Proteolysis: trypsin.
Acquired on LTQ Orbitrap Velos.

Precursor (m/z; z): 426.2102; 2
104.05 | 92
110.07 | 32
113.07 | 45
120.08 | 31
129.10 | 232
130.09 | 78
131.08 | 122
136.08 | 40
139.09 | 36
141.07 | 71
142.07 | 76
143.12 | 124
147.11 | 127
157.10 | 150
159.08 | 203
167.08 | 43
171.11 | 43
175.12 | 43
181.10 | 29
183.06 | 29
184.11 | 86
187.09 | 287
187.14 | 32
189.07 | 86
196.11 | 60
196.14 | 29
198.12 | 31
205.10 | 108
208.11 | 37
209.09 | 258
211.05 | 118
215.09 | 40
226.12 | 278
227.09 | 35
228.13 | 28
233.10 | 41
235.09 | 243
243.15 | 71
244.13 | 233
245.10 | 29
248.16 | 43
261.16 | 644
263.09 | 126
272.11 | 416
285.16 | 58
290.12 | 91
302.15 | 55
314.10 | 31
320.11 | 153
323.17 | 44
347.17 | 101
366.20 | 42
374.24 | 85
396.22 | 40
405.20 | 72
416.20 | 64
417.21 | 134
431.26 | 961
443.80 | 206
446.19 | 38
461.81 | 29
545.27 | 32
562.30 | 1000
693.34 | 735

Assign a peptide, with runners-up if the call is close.
1) GTMMGINK | 99%

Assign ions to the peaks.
{"104.05": "M immonium", "129.10": "y1-H2O", "130.09": "y1-NH3", "131.08": "a2", "141.07": "b2-H2O", "143.12": "int(GI-CO)", "147.11": "y1", "159.08": "b2", "171.11": "int(GI)", "189.07": "int(MG)", "205.10": "int(TM-CO)", "215.09": "int(TM-H2O)", "228.13": "int(IN)", "233.10": "int(TM)", "235.09": "int(MM-CO)", "243.15": "y2-H2O", "244.13": "y2-NH3", "261.16": "y2", "263.09": "int(MM)", "272.11": "b3-H2O", "285.16": "int(GIN)", "290.12": "b3", "302.15": "int(MGI)", "320.11": "int(MMG)", "347.17": "y6++", "374.24": "y3", "416.20": "int(MGIN)", "417.21": "prec-H2O++", "431.26": "y4", "545.27": "y5-NH3", "562.30": "y5", "693.34": "y6"}